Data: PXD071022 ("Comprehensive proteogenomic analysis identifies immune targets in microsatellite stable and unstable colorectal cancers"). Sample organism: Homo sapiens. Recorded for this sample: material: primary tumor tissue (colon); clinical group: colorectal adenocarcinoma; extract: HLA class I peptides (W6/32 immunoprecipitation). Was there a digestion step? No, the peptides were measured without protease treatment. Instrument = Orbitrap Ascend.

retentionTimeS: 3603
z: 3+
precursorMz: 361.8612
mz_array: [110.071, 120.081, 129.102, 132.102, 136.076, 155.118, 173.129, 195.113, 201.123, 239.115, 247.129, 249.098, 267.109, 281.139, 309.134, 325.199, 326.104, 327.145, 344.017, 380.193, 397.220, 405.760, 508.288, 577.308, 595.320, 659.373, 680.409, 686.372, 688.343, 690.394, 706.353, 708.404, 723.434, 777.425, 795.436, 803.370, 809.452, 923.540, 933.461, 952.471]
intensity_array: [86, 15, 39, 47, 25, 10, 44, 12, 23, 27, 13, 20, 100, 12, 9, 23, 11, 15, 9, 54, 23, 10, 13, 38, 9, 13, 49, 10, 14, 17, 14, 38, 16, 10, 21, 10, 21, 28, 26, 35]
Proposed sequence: HEIKSLEDL, 0.99
Chemical formula: C47H78N12O17 | Theoretical neutral mass: 1082.5608 Da | Error: +0.9 ppm | Matched intensity: 62% | Source protein: Signal transducer and activator of transcription 1-alpha/beta (STAT1, P42224) | Position in protein: 158-166 | Organism: Homo sapiens | Neutral mass: 1082.562 Da | Residues whose order the peaks leave open: H1-E2
Annotation:
110.071,Imm-H
132.102,y1
173.129,int(SL-CO)
201.123,int(SL)
239.115,a2
247.129,y2
249.098,b2-H2O
267.109,b2
380.193,b3
508.288,b4
577.308,b5-H2O
595.320,b5
680.409,a6
686.372,y6-H2O
690.394,b6-H2O
708.404,b6
952.471,b8